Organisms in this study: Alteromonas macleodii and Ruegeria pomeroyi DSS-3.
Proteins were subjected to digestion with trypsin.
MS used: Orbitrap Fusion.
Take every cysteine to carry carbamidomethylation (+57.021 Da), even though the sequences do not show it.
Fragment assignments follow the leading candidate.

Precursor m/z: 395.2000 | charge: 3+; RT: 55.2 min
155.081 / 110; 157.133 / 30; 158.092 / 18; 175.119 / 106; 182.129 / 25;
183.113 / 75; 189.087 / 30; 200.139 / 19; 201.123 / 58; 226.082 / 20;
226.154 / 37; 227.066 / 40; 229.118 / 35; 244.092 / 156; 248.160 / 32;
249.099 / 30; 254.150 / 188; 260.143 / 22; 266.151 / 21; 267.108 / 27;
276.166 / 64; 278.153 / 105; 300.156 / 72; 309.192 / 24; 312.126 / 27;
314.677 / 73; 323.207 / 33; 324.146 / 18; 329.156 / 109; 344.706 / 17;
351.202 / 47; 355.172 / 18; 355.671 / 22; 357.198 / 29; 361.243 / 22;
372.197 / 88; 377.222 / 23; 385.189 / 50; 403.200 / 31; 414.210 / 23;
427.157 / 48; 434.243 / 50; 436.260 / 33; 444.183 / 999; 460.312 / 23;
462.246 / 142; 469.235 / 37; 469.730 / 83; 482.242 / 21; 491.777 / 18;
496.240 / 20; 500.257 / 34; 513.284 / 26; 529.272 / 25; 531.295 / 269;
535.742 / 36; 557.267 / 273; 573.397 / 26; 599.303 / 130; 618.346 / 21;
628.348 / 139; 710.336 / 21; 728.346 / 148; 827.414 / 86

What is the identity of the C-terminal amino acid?
Arginine [R].

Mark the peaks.
mz,ion
158.09,y1-17
175.12,y1
201.12,a2
229.12,b2
276.17,y2
300.16,y4^2+
355.67,y5-18^2+
414.21,y6^2+
462.25,y3
469.24,y7-18^2+
469.73,y7-17^2+
599.30,y4
710.34,y5-18
728.35,y5
827.41,y6

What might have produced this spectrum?
1. LDQVEHWTR - confident
Probably co-isolated: RGDDLPPGVMK (3+), giving y2 278.15, b3 329.16, y3 377.22, y4 434.24, b4 444.18, y5 531.30, b5 557.27, y6 628.35